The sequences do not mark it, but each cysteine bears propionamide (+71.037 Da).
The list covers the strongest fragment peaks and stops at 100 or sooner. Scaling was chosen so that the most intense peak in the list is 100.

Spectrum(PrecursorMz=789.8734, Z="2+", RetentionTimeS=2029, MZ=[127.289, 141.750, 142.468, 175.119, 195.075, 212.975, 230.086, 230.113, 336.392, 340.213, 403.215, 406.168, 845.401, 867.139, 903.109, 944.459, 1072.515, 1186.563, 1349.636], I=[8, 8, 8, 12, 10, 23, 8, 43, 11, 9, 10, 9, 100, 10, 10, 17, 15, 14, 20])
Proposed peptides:
1. TQYNQVPSEDLER, secure, 99%
Modified residues: none; Elemental formula: C66H103N19O26; Error: +0.1 ppm; Matched intensity: 67%; Backbone bonds with an ion: 6 of 12; Precursor neutral mass: 1577.732 Da
Interpreted peaks:
175.119: y1
230.113: b2
406.168: internal-QYN
845.401: y7
944.459: y8
1072.515: y9
1186.563: y10
1349.636: y11

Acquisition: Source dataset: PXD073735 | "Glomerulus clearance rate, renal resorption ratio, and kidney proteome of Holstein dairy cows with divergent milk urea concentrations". Species: Bos taurus. Recorded for this sample: strain: German Holstein; material: kidney cortex and medulla; medium: total mixed ration, 15% crude protein. The proteins were cleaved with trypsin. Instrument: Q Exactive HF.